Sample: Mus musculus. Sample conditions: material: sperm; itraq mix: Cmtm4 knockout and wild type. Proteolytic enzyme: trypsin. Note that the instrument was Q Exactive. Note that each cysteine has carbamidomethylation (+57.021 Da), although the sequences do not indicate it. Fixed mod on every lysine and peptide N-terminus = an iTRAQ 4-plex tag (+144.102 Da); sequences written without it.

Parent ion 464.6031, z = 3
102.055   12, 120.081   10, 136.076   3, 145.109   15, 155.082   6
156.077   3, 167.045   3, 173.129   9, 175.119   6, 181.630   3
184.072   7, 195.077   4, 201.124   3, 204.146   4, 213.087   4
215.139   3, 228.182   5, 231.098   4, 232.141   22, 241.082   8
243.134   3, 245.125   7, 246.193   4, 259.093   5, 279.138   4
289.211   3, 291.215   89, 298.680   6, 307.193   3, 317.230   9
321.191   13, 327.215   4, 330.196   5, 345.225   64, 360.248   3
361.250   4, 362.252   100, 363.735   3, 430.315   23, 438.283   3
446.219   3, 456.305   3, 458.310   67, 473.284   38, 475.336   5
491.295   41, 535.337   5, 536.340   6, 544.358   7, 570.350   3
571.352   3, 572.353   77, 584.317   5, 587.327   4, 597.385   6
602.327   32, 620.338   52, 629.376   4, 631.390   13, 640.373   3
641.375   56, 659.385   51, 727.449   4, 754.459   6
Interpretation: SLLNSLEEAK (confidence 0.99)
Monoisotopic mass: 1390.7911 Da
Error: -2.6 ppm
Measured neutral mass: 1390.787 Da
Fragment annotation: 102.055 (immonium E); 145.109 (intact tag); 173.129 (int SL-28); 181.630 (y2^2); 201.124 (int SL); 204.146 (a1); 215.139 (int LE-28); 231.098 (int EE-28); 232.141 (b1); 241.082 (int EE-18); 243.134 (int LE); 259.093 (int EE); 291.215 (y1); 317.230 (a2); 327.215 (b2-18); 345.225 (b2); 362.252 (y2); 430.315 (a3); 458.310 (b3); 473.284 (y3-18); 491.295 (y3); 544.358 (a4); 572.353 (b4); 602.327 (y4-18); 620.338 (y4); 631.390 (a5); 641.375 (b5-18); 659.385 (b5); 754.459 (b6-18)